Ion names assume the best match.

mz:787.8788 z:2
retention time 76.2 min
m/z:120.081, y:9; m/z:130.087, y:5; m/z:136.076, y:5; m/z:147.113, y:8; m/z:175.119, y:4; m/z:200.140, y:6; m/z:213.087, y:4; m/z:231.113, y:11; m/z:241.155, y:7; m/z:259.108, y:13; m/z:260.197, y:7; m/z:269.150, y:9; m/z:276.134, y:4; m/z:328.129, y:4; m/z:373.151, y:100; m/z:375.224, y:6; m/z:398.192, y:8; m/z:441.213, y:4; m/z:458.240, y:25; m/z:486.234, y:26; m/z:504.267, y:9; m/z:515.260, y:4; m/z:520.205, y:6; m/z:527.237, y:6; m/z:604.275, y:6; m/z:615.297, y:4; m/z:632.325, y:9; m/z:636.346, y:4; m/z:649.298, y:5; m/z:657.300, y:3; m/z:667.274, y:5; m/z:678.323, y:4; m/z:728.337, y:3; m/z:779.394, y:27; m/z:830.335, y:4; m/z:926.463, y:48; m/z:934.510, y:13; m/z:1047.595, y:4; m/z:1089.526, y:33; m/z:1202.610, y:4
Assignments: 147.113 y(1) | 260.197 y(2) | 375.224 y(3) | 504.267 y(4) | 632.325 y(5) | 779.394 y(6) | 926.463 y(7) | 1089.526 y(8) | 1202.610 y(9) | 259.108 b(2) | 373.151 b(3) | 486.234 b(4) | 649.298 b(5) | 130.087 y(1)-NH3 | 615.297 y(5)-NH3 | 231.113 a(2) | 458.240 a(4) | 276.134 internal FQ | 520.205 internal FQED | 120.081 imm(F) | 136.076 imm(Y)
Proposed peptide: (pyro)-QFNLYFFQEDIK
Estimated confidence: 99%
Lower-ranked matches: nothing close
Elemental formula: C77H103N15O21 | Explained intensity: 78% | Cleavages seen: 10 of 11 | Measured neutral mass: 1573.743 Da | Order taken from the database: Q1-F2

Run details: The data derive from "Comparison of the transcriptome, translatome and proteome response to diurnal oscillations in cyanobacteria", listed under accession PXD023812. Organism of origin: Synechocystis sp. PCC 6803 substr. GT-I. Conditions of this sample: strain: PCC 6803 substrain GT-I; material: cells; medium: BG-11; setting: turbidostat photobioreactor, artificial day-night light regime, 7% CO2. The peptides come from proteins digested with trypsin. Fragmentation was carried out by HCD, with Q Exactive HF as the instrument.